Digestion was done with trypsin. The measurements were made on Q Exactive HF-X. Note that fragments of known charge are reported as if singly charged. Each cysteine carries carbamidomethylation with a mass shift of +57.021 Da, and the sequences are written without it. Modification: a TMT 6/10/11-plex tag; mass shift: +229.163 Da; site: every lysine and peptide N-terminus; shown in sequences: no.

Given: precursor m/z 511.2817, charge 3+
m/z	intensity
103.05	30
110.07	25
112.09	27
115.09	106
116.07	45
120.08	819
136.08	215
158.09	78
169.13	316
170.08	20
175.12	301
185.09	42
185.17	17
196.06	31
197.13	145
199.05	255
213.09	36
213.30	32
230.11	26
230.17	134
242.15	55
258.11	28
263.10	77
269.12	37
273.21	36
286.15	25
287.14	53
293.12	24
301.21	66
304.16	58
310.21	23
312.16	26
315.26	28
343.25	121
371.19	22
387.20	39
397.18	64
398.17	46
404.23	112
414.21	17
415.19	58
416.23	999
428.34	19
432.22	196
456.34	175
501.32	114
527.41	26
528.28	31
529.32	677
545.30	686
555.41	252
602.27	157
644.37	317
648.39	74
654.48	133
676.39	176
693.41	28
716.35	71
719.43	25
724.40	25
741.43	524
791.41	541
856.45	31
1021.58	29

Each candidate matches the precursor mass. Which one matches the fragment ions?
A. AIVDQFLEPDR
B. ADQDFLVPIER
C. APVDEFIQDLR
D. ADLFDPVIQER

The answer is D. Count of matched b and y ions: 3 for A, 4 for B, 3 for C and 12 for D.

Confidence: 0.99
Identified fragments: 416.23: b2; 120.08: immonium F; 545.30: y4; 529.32: b3; 791.41: b5; 741.43: y6; 644.37: y5; 169.13: internal PV-CO; 175.12: y1; 432.22: y3; 676.39: b4; 197.13: internal PV; 230.17: intact tag; 501.32: a3; 158.09: y1-NH3; 263.10: internal FD; 648.39: a4; 301.21: b1; 304.16: y2; 415.19: y3-NH3; 242.15: internal IQ; 287.14: y2-NH3; 185.09: internal DP-CO; 273.21: a1; 213.09: internal DP; 856.45: y7; 528.28: y4-NH3; 258.11: internal QE; 112.09: immonium R-NH3; 230.11: internal QE-CO; 312.16: internal DPV; 724.40: y6-NH3; 286.15: y2-H2O; 310.21: internal PVI; 371.19: internal IQE; 414.21: y3-H2O